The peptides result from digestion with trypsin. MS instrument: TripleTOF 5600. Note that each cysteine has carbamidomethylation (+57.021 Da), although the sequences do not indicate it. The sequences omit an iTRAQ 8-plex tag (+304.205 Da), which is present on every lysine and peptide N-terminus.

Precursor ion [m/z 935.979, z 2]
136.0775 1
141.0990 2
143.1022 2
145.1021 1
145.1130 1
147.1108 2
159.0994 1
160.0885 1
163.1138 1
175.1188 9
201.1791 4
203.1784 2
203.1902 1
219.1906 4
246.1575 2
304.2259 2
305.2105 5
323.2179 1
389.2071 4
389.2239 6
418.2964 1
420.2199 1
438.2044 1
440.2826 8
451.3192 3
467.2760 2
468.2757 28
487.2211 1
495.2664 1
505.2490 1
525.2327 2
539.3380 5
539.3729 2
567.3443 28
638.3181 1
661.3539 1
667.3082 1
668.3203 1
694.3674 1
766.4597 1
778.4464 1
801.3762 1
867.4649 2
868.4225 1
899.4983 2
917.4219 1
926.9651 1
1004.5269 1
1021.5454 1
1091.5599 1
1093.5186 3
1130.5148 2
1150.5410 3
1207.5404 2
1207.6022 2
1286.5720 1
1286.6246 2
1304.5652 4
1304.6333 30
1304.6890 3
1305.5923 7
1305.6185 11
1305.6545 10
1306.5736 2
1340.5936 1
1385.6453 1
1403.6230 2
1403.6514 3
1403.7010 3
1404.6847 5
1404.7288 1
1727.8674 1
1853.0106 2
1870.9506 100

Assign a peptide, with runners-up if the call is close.
1. YVPGGPESIYDVDR (firm)

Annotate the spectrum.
{"175.1188": "y1", "389.2071": "y3", "667.3082": "y5", "1093.5186": "y9", "1150.5410": "y10", "1207.5404": "y11", "1304.6333": "y12", "1403.7010": "y13", "468.2757": "b1", "567.3443": "b2", "778.4464": "b5", "1004.5269": "b7", "1091.5599": "b8", "487.2211": "y4-NH3", "1286.6246": "y12-H2O", "1385.6453": "y13-H2O", "440.2826": "a1", "926.9651": "parent-H2O 2+", "1870.9506": "parent", "525.2327": "int(PGGPES)", "136.0775": "Imm-Y", "305.2105": "tag ion"}

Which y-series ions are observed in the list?
y1, y3, y5, y9, y10, y11, y12 and y13.

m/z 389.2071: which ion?
The ion y3 accounts for m/z 389.2071: the last 3 residues (VDR), charge 1+.

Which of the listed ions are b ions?
b1, b2, b5, b7 and b8.